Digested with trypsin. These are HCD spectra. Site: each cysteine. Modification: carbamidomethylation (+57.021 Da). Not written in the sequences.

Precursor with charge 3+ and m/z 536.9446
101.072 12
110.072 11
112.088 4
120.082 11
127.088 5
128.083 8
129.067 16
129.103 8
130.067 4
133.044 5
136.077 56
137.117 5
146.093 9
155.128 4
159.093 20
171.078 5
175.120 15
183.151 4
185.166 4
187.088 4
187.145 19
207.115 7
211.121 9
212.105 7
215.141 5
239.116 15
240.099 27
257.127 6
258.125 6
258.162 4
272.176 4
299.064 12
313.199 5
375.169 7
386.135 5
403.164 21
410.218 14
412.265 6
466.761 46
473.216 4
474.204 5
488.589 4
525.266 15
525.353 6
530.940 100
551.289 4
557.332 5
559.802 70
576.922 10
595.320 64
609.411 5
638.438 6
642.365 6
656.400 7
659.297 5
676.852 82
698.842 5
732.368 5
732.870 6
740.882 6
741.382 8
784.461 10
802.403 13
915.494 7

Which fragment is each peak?
y1: 175.120
y6^2+: 410.218
y7^2+: 466.761
y8^2+: 559.802
y9^2+: 595.320
y10^2+: 676.852
y11^2+: 740.882
b2: 257.127
y6-NH3: 802.403
y7-NH3: 915.494
y8-NH3^2+: 551.289
y11-NH3^2+: 732.368
b2-H2O: 239.116
b2-NH3: 240.099
b3-NH3: 403.164
b4-H2O: 473.216
b4-NH3: 474.204
b5-H2O: 659.297
a1: 101.072
prec-H2O^3+: 530.940
internal-AW: 258.125
Imm-R-NH3: 112.088
Imm-C(cam): 133.044
Imm-Y: 136.077
Imm-W: 159.093
y11-NH3^2+ isotope: 732.870
y11^2+ isotope: 741.382

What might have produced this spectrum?
QQYAWLCSQLRR
Estimated confidence: firm, 99%
Could also be: none close

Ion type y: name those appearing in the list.
y1, y6, y7, y8, y9, y10 and y11.

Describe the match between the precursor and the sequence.
The mass error is +8.0 ppm, as the calculated m/z is 536.9403.